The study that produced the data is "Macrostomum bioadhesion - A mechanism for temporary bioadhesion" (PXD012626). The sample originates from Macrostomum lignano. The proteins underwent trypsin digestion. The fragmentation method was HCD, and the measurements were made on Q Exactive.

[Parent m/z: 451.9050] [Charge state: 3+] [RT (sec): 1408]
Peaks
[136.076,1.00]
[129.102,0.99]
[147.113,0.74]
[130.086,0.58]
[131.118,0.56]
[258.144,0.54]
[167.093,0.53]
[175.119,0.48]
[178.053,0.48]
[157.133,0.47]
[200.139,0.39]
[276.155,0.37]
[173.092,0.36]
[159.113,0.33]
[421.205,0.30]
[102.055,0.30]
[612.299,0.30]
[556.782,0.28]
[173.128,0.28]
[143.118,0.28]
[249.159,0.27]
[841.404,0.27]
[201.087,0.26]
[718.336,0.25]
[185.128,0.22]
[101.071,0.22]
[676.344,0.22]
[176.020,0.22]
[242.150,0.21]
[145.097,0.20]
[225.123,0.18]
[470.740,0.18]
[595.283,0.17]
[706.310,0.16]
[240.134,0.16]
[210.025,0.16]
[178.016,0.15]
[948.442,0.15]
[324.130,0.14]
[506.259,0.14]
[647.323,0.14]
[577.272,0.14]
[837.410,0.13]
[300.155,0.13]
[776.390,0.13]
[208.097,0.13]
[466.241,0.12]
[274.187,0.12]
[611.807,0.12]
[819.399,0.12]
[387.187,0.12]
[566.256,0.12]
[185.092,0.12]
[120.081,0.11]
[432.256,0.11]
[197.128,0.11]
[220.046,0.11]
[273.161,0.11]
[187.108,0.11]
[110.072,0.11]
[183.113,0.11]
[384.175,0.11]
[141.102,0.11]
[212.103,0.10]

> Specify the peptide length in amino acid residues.
Length: 11 residues.

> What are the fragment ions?
Imm-Q: 101.071
Imm-E: 102.055
Imm-H: 110.072
y1-H2O: 129.102
y1-NH3: 130.086
y1: 147.113
b2-NH3: 225.123
b2: 242.150
y2-H2O: 258.144
y2: 276.155
y3-H2O: 387.187
y6++: 421.205
internal TAVH(cam): 466.241
y7++: 470.740
y8++: 506.259
y9++: 556.782
internal H(cam)EIE: 566.256
y10-H2O++: 611.807
y10-NH3++: 612.299
y5: 647.323
b7-NH3: 819.399
y6: 841.404

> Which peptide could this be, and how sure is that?
IQTAVH(cam)EIEEK
Estimated probability: 90%

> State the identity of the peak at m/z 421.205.
m/z 421.205 represents y6++, namely the last 6 residues (HEIEEK), charge 2+.

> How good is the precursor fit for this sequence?
The error is -0.3 ppm, given a calculated m/z of 451.9051.

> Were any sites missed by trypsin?
There are none.

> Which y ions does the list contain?
y1, y2, y5, y6, y7, y8 and y9.